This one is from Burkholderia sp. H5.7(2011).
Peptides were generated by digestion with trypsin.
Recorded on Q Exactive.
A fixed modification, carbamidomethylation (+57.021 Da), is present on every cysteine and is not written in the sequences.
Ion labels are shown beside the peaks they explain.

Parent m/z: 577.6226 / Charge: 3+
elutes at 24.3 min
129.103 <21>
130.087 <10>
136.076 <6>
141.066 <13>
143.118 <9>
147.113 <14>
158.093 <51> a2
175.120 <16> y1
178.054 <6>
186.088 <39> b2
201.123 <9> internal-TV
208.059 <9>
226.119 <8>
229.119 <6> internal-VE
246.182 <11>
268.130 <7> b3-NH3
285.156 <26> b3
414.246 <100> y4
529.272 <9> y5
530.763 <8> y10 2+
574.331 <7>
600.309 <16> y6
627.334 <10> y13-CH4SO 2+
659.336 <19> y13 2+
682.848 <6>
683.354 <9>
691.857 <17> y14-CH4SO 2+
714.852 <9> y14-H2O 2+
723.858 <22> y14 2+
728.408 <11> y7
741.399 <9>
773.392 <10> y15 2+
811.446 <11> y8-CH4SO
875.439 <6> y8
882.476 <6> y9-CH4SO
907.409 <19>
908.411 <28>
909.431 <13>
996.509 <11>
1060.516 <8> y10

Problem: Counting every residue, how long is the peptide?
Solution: Residue count: 17.

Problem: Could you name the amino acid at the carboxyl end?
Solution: Arginine, R.

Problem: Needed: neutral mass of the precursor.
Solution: From (m/z − 1.00728) × 3 we get 1729.846 Da.

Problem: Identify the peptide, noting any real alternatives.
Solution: NAVEGTVNAM[+15.9949]KADPAAR
Confidence in the match: 99%

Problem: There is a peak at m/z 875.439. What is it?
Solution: m/z 875.439 is identified as y8, representing the last 8 residues (MKADPAAR), charge 1+.

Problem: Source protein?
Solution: ABC transporter substrate-binding protein (DPR02_01835, A0AAQ0JLZ7, Burkholderia cepacia), residues 30 to 46; number of other genes with the same peptide: 1.

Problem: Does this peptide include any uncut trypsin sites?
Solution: 1 left uncut: after K11.